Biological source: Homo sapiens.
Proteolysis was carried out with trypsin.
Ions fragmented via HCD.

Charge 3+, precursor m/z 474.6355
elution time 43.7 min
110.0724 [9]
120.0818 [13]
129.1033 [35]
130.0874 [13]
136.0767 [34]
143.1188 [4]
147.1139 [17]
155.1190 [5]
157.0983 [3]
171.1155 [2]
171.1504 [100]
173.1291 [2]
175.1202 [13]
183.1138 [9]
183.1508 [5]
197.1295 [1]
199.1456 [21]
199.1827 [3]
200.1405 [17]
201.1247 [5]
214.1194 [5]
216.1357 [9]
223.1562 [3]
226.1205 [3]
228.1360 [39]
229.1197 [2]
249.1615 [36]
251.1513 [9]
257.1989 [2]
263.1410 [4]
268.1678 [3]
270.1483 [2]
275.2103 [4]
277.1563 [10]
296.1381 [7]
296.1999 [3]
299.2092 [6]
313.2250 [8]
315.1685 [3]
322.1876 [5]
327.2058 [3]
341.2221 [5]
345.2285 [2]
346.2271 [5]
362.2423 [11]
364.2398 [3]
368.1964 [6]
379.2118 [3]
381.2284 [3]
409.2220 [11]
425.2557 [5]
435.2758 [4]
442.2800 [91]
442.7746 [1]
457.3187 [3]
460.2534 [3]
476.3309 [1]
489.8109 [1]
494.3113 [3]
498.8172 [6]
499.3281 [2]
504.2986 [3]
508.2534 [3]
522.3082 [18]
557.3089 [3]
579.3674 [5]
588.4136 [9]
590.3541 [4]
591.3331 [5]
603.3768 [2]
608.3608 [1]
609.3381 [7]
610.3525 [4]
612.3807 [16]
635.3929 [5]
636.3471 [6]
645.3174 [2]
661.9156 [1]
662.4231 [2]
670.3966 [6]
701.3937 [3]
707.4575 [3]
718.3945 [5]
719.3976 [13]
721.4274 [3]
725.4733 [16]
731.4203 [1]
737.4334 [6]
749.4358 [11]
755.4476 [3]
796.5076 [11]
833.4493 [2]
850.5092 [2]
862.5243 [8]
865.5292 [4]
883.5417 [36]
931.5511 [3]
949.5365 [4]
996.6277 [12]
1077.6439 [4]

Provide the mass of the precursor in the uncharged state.
1420.885 Da [(m/z − 1.00728) × 3].

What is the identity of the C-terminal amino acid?
K, lysine.

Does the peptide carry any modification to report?
No modification to report.

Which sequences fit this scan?
VVGGLLSAHLLSKK (very strong, 99%)

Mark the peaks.
y1 at 147.1139; y2 at 275.2103; y3 at 362.2423; y5 at 588.4136; y6 at 725.4733; y7 at 796.5076; y8 at 883.5417; y9 at 996.6277; y9++ at 498.8172; y12++ at 612.3807; y13++ at 661.9156; b2 at 199.1456; y1-H2O at 129.1033; y1-NH3 at 130.0874; y2-H2O at 257.1989; y4-H2O at 457.3187; y6-H2O at 707.4575; y8-H2O at 865.5292; y9-H2O++ at 489.8109; y12-H2O++ at 603.3768; a2 at 171.1504; internal GL-CO at 143.1188; internal VG at 157.0983; internal GL at 171.1155; internal LS-CO at 173.1291; internal LS-H2O at 183.1138; internal LS at 201.1247; internal VGG at 214.1194; internal SK at 216.1357; internal HL-CO at 223.1562; internal GGL at 228.1360; internal HL at 251.1513; internal SAH at 296.1381; internal AHL at 322.1876; internal VGGL at 327.2058; internal GGLL at 341.2221; internal HLL at 364.2398; internal LSAH at 409.2220; internal AHLL at 435.2758; imm(H) at 110.0724